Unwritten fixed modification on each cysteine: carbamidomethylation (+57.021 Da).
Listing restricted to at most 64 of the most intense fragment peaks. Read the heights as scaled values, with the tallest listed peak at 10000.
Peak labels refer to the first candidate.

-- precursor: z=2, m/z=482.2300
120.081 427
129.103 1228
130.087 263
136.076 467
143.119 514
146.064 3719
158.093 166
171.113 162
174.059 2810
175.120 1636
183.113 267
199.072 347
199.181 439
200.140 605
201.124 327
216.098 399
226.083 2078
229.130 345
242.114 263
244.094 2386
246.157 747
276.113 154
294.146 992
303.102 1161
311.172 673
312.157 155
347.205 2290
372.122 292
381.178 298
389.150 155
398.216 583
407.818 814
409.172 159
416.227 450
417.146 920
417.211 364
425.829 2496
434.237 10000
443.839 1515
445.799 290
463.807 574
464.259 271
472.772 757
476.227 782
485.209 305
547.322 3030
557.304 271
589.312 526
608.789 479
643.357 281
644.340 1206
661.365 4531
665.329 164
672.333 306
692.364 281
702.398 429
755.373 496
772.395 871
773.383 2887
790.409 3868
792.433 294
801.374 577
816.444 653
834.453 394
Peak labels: 175.12 = y1+; 246.16 = y2+; 347.21 = y3+; 434.24 = y4+; 547.32 = y5+; 661.37 = y6+; 790.41 = y7+; 174.06 = b1+; 303.10 = b2+; 417.15 = b3+; 158.09 = y1-NH3+; 229.13 = y2-NH3+; 416.23 = y4-H2O+; 417.21 = y4-NH3+; 643.36 = y6-H2O+; 644.34 = y6-NH3+; 772.40 = y7-H2O+; 773.38 = y7-NH3+; 146.06 = a1+; 389.15 = a3+; 183.11 = IS-H2O internal; 201.12 = IS internal; 216.10 = EN-CO internal; 226.08 = EN-H2O internal; 244.09 = EN internal
Rank 1: [Acetyl]-MENISTAR
Confidence: 90%
Modifications: acetylation on the N-terminus; Mass error: -3.8 ppm; Share of listed intensity explained: 69%; Protein: RUN domain-containing protein 3A (RUNDC3A, Q59EK9); Species: Homo sapiens

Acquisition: Source organism: Homo sapiens. For these spectra the fragmentation method was HCD.